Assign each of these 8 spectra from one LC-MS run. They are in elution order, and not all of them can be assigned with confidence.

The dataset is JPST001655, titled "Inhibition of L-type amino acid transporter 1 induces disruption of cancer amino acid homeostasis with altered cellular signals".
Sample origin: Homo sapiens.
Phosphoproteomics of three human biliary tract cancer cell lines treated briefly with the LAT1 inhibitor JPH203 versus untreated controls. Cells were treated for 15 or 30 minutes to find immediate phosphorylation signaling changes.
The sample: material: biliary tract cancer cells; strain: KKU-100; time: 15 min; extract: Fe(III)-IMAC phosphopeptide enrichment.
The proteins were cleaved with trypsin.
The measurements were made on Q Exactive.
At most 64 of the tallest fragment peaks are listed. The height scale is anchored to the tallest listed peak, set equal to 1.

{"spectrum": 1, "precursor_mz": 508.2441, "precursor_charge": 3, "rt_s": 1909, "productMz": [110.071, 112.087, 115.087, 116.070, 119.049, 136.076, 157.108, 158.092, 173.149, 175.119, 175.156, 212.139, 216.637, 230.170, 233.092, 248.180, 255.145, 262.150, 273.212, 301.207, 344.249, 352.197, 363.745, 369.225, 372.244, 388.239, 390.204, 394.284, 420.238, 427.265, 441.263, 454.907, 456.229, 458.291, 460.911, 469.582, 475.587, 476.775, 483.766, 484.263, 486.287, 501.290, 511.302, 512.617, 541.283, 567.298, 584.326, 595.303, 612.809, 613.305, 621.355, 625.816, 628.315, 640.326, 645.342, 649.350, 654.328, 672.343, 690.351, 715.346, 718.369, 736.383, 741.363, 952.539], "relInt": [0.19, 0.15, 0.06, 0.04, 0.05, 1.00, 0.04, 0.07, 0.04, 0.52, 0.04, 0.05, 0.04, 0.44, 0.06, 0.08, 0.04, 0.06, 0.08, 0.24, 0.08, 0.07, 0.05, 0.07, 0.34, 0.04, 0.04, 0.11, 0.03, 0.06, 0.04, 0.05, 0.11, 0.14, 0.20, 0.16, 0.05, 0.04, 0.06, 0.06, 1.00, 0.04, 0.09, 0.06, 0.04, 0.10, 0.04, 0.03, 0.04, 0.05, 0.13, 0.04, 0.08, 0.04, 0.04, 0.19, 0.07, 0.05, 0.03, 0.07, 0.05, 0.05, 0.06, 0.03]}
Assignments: 175.119 [y1 +R]; 216.637 [y3^2 +TR]; 301.207 [b1 +(+229.16)-A]; 372.244 [b2 +A]; 486.287 [b3 +N]; 649.350 [b4 +Y]; 736.383 [b5 +S]; 157.108 [y1-H2O]; 158.092 [y1-NH3]; 501.290 [y4-H3PO4]; 718.369 [b5-H2O]; 625.816 [b10-H3PO4^2]; 273.212 [a1]; 344.249 [a2]; 458.291 [a3]; 621.355 [a4]; 475.587 [prec-H3PO4^3]; 112.087 [immonium R-NH3]; 136.076 [immonium Y]; 230.170 [intact tag]
Interpretation: (+229.16)-AANYSSTS(+79.97)TRR (low, 60%); alternatively (+229.16)-AANYSSTST(+79.97)RR (very low, 15%); alternatively (+229.16)-AANYSST(+79.97)STRR (very low, 10%); alternatively (+229.16)-AANYSS(+79.97)TSTRR (very low, 5%)

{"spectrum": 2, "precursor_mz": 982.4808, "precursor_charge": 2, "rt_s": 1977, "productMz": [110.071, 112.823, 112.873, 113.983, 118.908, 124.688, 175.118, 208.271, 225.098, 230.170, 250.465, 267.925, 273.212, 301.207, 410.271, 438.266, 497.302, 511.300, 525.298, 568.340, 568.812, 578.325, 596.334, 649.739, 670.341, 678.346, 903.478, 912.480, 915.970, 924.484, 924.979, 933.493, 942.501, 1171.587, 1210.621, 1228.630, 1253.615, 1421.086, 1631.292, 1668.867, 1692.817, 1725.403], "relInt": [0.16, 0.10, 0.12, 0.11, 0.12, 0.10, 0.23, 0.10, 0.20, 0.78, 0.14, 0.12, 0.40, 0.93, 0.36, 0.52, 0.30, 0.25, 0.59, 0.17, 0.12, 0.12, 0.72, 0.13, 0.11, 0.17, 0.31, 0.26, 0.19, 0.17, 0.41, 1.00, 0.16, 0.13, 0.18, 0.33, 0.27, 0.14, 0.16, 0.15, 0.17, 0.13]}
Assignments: 175.118 [y1 +R]; 301.207 [b1 +(+229.16)-A]; 438.266 [b2 +H]; 525.298 [b3 +S]; 596.334 [b4 +A]; 678.346 [b12^2]; 511.300 [y5-H3PO4]; 578.325 [b4-H2O]; 273.212 [a1]; 410.271 [a2]; 497.302 [a3]; 568.340 [a4]; 933.493 [prec-H3PO4^2]; 225.098 [int. HS]; 110.071 [immonium H]; 230.170 [intact tag]
Interpretation: (+229.16)-AHSAPSSGTSSRPGS(+79.97)IR (high, 85%); alternatively something else (very low, 15%)

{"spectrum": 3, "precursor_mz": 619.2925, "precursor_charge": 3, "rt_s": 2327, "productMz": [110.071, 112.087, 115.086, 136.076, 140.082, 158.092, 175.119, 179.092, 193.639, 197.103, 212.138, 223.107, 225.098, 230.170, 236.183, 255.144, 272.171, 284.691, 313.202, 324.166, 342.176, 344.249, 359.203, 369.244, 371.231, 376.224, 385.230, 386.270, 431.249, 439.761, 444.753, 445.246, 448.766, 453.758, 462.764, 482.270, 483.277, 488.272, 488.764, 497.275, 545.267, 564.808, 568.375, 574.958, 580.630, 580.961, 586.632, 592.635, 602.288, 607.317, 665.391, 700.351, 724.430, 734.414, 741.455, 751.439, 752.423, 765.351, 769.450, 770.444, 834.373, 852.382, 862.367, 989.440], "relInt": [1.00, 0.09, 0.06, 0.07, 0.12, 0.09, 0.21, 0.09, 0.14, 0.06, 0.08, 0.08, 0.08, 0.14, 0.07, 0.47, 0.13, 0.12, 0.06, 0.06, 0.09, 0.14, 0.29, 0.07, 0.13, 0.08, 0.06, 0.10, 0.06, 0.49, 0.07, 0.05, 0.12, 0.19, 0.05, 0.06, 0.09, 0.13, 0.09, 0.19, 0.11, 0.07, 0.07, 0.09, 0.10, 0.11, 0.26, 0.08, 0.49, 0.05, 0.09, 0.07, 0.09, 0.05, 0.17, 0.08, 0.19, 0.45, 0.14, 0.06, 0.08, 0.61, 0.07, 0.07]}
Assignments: 175.119 [y1 +R]; 272.171 [y2 +P]; 359.203 [y3 +S]; 545.267 [y5 +GE]; 602.288 [y6 +G]; 765.351 [y7 +Y]; 852.382 [y8 +S]; 989.440 [y9 +H]; 386.270 [b1 +(+229.16)-R]; 193.639 [b1^2]; 158.092 [y1-NH3]; 255.144 [y2-NH3]; 342.176 [y3-NH3]; 834.373 [y8-H2O]; 568.375 [b3-H3PO4]; 284.691 [b3-H3PO4^2]; 313.202 [b4-H3PO4^2]; 769.450 [b6-H3PO4]; 385.230 [b6-H3PO4^2]; 453.758 [b7-H3PO4^2]; 497.275 [b8-H3PO4^2]; 607.317 [b10-H3PO4^2]; 700.351 [b12-H3PO4^2]; 586.632 [prec-H3PO4^3]; 197.103 [int. SH-CO]; 225.098 [int. SH]; 110.071 [immonium H]; 112.087 [immonium R-NH3]; 136.076 [immonium Y]; 230.170 [intact tag]
Interpretation: (+229.16)-RLS(+79.97)GGSHSYGGESPR (high, 95%)

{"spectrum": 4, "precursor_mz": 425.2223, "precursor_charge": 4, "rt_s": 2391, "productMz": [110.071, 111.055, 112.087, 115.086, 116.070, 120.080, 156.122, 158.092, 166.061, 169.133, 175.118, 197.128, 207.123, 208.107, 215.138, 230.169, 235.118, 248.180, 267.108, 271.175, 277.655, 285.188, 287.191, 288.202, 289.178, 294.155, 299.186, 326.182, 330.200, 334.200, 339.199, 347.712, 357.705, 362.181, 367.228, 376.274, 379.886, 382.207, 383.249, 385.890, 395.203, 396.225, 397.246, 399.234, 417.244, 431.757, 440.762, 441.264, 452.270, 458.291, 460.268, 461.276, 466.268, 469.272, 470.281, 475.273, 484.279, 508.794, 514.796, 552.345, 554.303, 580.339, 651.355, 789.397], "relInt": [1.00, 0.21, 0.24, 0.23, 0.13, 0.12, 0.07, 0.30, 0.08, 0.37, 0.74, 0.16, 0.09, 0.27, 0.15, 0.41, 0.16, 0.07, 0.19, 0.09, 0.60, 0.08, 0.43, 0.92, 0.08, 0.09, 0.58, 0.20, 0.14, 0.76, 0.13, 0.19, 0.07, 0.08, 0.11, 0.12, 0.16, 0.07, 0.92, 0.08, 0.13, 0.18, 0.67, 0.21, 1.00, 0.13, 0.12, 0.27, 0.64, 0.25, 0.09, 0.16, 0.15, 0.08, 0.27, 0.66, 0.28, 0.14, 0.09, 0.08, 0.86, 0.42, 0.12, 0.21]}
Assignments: 175.118 [y1 +R]; 288.202 [y2 +L]; 417.244 [y3 +E]; 554.303 [y4 +H]; 277.655 [y4^2]; 651.355 [y5 +P]; 326.182 [y5^2]; 287.191 [b1 +(+229.16)-G]; 441.264 [b3 +PG]; 299.186 [b4^2 +R]; 347.712 [b5^2 +P]; 397.246 [b6^2 +V]; 440.762 [b7^2 +S]; 158.092 [y1-NH3]; 271.175 [y2-NH3]; 399.234 [y3-H2O]; 580.339 [b4-NH3]; 339.199 [b5-NH3^2]; 431.757 [b7-H2O^2]; 475.273 [b8-H3PO4^2]; 169.133 [int. PV-CO]; 197.128 [int. PV]; 207.123 [int. PH-CO]; 235.118 [int. PH]; 267.108 [int. HE]; 110.071 [immonium H]; 112.087 [immonium R-NH3]; 230.169 [intact tag]
Interpretation: (+229.16)-GPGRPVSS(+79.97)PHELR (moderate, 65%); alternatively (+229.16)-GPGRPVS(+79.97)SPHELR (very low, 35%)

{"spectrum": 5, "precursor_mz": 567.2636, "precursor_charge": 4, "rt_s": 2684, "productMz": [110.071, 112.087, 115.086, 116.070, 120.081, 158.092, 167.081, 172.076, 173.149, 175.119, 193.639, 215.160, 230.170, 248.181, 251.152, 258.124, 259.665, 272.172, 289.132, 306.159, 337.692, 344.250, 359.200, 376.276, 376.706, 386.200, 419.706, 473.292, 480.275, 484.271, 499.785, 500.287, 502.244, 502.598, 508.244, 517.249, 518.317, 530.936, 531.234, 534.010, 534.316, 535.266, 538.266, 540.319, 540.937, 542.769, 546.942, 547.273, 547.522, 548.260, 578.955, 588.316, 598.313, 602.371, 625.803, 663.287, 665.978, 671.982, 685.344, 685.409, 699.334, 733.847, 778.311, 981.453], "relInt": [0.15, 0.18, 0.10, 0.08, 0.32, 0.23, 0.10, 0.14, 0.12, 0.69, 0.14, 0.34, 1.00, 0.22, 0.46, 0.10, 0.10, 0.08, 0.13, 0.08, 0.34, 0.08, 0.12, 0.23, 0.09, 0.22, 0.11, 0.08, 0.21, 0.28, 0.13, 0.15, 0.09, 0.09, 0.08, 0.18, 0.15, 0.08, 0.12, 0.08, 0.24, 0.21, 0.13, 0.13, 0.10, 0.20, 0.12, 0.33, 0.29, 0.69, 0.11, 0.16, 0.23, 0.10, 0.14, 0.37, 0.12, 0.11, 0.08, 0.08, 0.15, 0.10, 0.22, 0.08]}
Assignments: 175.119 [y1 +R]; 306.159 [y2 +M]; 548.260 [y4 +NQ]; 663.287 [y5 +D]; 778.311 [y6 +D]; 625.803 [y8^2 +DK(+229.16)]; 699.334 [y9^2 +F]; 193.639 [b1^2 +(+229.16)-R]; 251.152 [b2^2 +D]; 158.092 [y1-NH3]; 289.132 [y2-NH3]; 531.234 [y4-NH3]; 733.847 [y10-H3PO4^2]; 484.271 [b2-NH3]; 598.313 [b3-NH3]; 685.344 [b4-NH3]; 386.200 [b5-H3PO4^2]; 517.249 [b7-H3PO4^2]; 542.769 [prec-H3PO4^4]; 473.292 [int. DK(+229.16)]; 588.316 [int. DK(+229.16)D]; 112.087 [immonium R-NH3]; 120.081 [immonium F]; 230.170 [intact tag]
Interpretation: (+229.16)-RDNSS(+79.97)FDK(+229.16)DDNQMR (high, 95%)

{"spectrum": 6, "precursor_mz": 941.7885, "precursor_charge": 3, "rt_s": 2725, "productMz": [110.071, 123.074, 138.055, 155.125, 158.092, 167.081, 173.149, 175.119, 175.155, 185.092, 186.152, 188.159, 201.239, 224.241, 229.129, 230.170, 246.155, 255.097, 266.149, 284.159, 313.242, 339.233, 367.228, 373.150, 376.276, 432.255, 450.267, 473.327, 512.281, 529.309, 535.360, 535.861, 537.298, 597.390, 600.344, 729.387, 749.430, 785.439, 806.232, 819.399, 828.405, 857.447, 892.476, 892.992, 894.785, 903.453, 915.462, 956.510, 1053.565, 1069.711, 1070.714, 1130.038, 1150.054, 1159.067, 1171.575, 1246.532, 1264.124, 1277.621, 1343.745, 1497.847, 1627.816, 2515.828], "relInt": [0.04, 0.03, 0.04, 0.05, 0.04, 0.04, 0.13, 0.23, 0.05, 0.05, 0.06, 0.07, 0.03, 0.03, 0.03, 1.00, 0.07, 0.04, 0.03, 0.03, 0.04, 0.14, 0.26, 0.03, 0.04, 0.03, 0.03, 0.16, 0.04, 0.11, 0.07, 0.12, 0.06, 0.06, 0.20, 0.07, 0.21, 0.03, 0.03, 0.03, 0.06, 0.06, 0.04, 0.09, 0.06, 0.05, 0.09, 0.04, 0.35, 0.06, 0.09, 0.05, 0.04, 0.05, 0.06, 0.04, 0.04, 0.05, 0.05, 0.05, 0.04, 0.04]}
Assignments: 175.119 [y1 +R]; 246.155 [y2 +A]; 432.255 [y4 +SV]; 529.309 [y5 +P]; 600.344 [y6 +A]; 729.387 [y7 +E]; 857.447 [y8 +Q]; 956.510 [y9 +V]; 1053.565 [y10 +P]; 1497.847 [y12 +SK(+229.16)]; 749.430 [y12^2]; 892.476 [y15^2 +GND]; 367.228 [b1 +(+229.16)-H]; 158.092 [y1-NH3]; 229.129 [y2-NH3]; 512.281 [y5-NH3]; 450.267 [b2-H2O]; 537.298 [b3-H3PO4]; 339.233 [a1]; 266.149 [int. PSV-H2O]; 284.159 [int. PSV]; 110.071 [immonium H]; 230.170 [intact tag]
Interpretation: (+229.16)-HTS(+79.97)C(+57.02)SSAGNDSK(+229.16)PVQEAPSVAR (low, 40%); alternatively (+229.16)-HT(+79.97)SC(+57.02)SSAGNDSK(+229.16)PVQEAPSVAR (very low, 25%); alternatively (+229.16)-HTSC(+57.02)S(+79.97)SAGNDSK(+229.16)PVQEAPSVAR (very low, 20%); alternatively (+229.16)-HTSC(+57.02)SS(+79.97)AGNDSK(+229.16)PVQEAPSVAR (very low, 15%)

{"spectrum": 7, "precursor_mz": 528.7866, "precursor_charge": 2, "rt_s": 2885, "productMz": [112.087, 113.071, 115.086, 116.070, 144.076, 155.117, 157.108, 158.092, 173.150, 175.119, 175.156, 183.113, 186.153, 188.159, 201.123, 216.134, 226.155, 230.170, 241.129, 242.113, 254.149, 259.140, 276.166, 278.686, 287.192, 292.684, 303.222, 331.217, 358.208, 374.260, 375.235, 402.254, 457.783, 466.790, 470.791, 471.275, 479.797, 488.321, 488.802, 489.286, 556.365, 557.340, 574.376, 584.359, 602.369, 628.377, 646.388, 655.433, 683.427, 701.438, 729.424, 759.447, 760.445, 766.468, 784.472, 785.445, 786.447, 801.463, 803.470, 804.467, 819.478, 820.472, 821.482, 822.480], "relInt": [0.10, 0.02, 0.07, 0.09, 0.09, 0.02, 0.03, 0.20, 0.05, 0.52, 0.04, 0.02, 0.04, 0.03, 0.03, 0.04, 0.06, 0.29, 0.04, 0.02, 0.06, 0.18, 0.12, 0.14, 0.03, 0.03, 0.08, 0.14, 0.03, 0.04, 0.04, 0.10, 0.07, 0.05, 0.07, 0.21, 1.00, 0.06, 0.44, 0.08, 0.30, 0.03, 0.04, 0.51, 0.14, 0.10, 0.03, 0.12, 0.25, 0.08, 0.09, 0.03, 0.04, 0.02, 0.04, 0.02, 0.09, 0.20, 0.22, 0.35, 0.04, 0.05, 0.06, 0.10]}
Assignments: 175.119 [y1 +R]; 276.166 [y2 +T]; 375.235 [y3 +V]; 488.321 [y4 +L]; 331.217 [b1 +(+229.16)-T]; 402.254 [b2 +A]; 157.108 [y1-H2O]; 158.092 [y1-NH3]; 259.140 [y2-NH3]; 358.208 [y3-NH3]; 557.340 [y5-H3PO4]; 628.377 [y6-H3PO4]; 471.275 [b3-H3PO4]; 584.359 [b4-H3PO4]; 683.427 [b5-H3PO4]; 784.472 [b6-H3PO4]; 303.222 [a1]; 374.260 [a2]; 479.797 [prec-H3PO4^2]; 183.113 [int. VT-H2O]; 201.123 [int. VT]; 112.087 [immonium R-NH3]; 230.170 [intact tag]
Interpretation: (+229.16)-TAS(+79.97)LVTR (very high, 99%)

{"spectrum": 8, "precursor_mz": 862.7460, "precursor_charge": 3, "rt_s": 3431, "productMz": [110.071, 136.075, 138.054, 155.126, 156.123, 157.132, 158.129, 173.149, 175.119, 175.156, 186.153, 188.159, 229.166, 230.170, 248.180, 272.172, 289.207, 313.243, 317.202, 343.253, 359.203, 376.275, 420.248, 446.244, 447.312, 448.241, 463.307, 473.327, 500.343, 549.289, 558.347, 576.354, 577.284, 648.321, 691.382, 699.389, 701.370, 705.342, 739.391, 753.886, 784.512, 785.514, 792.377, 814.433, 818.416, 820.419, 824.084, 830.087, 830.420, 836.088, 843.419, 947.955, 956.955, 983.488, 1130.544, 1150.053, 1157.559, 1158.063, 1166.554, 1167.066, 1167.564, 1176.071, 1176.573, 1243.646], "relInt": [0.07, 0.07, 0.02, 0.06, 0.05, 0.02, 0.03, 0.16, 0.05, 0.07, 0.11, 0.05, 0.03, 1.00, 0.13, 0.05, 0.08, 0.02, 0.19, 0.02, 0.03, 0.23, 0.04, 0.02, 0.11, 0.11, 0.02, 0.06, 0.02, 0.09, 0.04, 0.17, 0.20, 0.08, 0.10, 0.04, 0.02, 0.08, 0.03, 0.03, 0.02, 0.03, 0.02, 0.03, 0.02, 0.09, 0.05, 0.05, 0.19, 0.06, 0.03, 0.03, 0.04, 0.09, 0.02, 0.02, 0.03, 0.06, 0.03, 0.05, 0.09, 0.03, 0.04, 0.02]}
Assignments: 376.275 [y1 +K(+229.16)]; 447.312 [y2 +A]; 576.354 [y3 +E]; 691.382 [y4 +D]; 820.419 [y5 +E]; 983.488 [y6 +Y]; 699.389 [y8^2 +GK(+229.16)]; 814.433 [y10^2 +TE]; 317.202 [b1 +(+229.16)-S]; 448.241 [b2 +M]; 577.284 [b3 +E]; 648.321 [b4 +A]; 705.342 [b5 +G]; 792.377 [b6 +S]; 558.347 [y3-H2O]; 956.955 [b14-H3PO4^2]; 289.207 [a1]; 420.248 [a2]; 549.289 [a3]; 830.087 [prec-H3PO4^3]; 136.075 [immonium Y]; 230.170 [intact tag]
Interpretation: (+229.16)-SMEAGSS(+79.97)TEGK(+229.16)YEDEAK(+229.16) (high, 85%); alternatively (+229.16)-SMEAGSST(+79.97)EGK(+229.16)YEDEAK(+229.16) (very low, 10%)